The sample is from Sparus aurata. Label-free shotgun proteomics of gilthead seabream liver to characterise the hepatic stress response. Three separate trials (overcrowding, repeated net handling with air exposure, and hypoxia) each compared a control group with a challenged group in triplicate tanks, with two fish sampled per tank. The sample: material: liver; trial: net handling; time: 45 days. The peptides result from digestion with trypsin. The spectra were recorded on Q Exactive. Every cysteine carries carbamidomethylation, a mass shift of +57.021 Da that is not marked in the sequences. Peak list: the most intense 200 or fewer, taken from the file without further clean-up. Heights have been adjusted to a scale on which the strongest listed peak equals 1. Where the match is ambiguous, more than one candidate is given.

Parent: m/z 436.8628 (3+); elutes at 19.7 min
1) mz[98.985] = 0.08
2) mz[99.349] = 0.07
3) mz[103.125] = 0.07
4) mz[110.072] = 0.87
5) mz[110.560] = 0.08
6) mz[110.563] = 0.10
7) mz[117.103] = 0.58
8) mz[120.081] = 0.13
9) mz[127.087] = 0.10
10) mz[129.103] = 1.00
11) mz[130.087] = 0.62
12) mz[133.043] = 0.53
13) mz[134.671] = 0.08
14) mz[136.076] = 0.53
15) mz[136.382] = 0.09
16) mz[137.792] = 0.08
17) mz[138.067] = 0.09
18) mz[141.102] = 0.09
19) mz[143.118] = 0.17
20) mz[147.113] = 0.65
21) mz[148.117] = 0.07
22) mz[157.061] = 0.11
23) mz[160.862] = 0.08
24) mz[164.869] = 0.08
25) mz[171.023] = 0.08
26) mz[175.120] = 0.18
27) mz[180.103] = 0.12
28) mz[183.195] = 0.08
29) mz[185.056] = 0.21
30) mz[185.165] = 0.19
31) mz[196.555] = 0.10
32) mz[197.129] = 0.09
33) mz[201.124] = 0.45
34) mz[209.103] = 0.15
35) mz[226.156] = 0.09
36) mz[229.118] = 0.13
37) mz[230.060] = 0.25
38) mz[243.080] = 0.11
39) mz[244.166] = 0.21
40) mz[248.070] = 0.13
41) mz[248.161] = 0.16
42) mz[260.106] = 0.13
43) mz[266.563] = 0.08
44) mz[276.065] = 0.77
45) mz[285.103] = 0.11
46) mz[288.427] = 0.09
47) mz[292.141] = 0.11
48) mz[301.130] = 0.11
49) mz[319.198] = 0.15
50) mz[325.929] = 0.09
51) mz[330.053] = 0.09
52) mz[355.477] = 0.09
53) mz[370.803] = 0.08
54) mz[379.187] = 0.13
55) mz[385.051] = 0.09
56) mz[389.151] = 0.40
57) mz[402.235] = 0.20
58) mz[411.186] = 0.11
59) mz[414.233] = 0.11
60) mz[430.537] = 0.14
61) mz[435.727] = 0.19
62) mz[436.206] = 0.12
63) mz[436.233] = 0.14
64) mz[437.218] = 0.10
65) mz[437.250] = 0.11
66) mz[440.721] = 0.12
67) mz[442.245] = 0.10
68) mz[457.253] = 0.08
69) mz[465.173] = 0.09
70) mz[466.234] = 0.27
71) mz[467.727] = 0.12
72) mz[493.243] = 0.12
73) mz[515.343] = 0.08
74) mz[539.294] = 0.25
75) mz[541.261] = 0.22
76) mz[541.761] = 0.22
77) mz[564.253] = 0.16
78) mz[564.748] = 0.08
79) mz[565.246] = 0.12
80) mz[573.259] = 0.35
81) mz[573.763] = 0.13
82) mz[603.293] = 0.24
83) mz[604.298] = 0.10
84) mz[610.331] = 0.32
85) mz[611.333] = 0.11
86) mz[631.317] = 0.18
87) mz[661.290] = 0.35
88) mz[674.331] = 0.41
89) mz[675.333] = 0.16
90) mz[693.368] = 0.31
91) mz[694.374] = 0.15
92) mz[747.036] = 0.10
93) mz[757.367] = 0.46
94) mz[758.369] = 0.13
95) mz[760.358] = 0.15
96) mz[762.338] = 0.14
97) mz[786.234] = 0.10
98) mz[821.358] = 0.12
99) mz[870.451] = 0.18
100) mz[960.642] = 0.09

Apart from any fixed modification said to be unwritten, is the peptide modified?
Yes. On the peptide: oxidation on M5 and oxidation on M8.

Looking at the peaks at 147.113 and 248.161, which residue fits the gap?
The separation is 101.048, consistent with threonine (T) at residue mass 101.048.

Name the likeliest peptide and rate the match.
VCDLM[+15.9949]AHM[+15.9949]ATK
Estimated probability: 0.99
Alternatives: none found

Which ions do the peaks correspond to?
y1 147.113
y2 248.161
y3 319.198
y4 466.234
y5 603.293
y6 674.331
y7 821.358
y7^2 411.186
y8^2 467.727
b2 260.106
y1-18 129.103
y1-17 130.087
y4-64 402.235
y5-64 539.294
y6-64 610.331
y7-64 757.367
y7-64^2 379.187
y8-64 870.451
y8-64^2 435.727
int(CDL) 389.151
imm H 110.072
imm C(cam) 133.043
y1 13C 148.117
y8-64^2 13C 436.233
y5 13C 604.298
y6-64 13C 611.333
y6 13C 675.333
y7-64 13C 758.369

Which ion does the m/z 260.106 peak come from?
Peak at m/z 260.106, assigned b2: the first 2 residues (VC), charge 1+.

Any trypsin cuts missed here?
Count: 0.

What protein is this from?
Glyceraldehyde-3-phosphate dehydrogenase (GAPDH, A0A671WJL7), residues 368 to 378.

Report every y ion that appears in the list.
y1, y2, y3, y4, y5, y6, y7 and y8.